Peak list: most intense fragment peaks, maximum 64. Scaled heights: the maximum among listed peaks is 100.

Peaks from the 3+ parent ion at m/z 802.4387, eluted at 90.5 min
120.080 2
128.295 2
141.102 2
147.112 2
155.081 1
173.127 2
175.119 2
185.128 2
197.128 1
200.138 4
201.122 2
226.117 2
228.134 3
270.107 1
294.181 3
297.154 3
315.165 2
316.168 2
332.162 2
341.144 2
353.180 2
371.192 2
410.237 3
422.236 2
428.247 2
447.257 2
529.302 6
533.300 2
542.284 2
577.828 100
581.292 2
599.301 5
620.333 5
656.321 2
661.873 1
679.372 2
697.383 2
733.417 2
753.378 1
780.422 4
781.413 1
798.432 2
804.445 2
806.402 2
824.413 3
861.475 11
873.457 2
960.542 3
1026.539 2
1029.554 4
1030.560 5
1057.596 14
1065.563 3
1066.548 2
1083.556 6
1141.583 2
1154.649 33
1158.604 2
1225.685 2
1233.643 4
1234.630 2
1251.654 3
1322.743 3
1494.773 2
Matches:
#1 QVSLPTATLDGPAPPVGALSSALSR [confident, 99%]
Modifications: none | Molecular formula: C105H177N29O35 | Mass error: -0.8 ppm | Matched intensity: 84% | Bond coverage: 17 of 24 | From protein: 1-deoxy-D-xylulose-5-phosphate synthase (AXG93_909s1130, A0A176VFQ7) | Measured neutral mass: 2404.294 Da | Residues the ladder does not order: Q1-V2, P5-A7, G17-A18, S21-S24
Matched peaks: 577.828 -> y12++, 1154.649 -> y12+, 1057.596 -> y11+, 861.475 -> y9+, 1083.556 -> b11+, 529.302 -> y11++, 620.333 -> y6+, 599.301 -> internal-PTATLD, 1233.643 -> b13-H2O+, 200.138 -> a2+, 780.422 -> b8-H2O+, 1251.654 -> b13+, 1322.743 -> y14+, 294.181 -> internal-PPV, 228.134 -> b2+, 410.237 -> b4-H2O+, 960.542 -> y10+, 297.154 -> b3-H2O+, 733.417 -> y7+, 175.119 -> y1+, 201.122 -> internal-SL, 679.372 -> b7-H2O+, 1026.539 -> b10+, 1234.630 -> b13-NH3+, 185.128 -> internal-AL, 371.192 -> internal-PTAT, 341.144 -> internal-DGPA, 226.117 -> internal-GPA, 428.247 -> b4+, 422.236 -> y9-H2O++, 1494.773 -> y16+, 798.432 -> b8+, 315.165 -> b3+, 697.383 -> b7+, 1225.685 -> y13+, 173.127 -> internal-SL-CO, 533.300 -> y5+, 661.873 -> y14++, 270.107 -> internal-DGP, 155.081 -> internal-GP, 197.128 -> internal-PV, 781.413 -> b8-NH3+

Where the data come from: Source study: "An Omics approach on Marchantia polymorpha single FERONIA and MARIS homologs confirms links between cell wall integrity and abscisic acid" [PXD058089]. The biological material was derived from Marchantia polymorpha. The sample: run type: fraction series; material: thallus with rhizoids; pooled conditions: Tak-1, Tak-2, Mpfer-1, Mpmri-1; extract: strong cation exchange fractionation; fraction: SCX fraction 6. Proteins were proteolysed with trypsin. Spectra were acquired by HCD fragmentation; the instrument was Q Exactive Plus.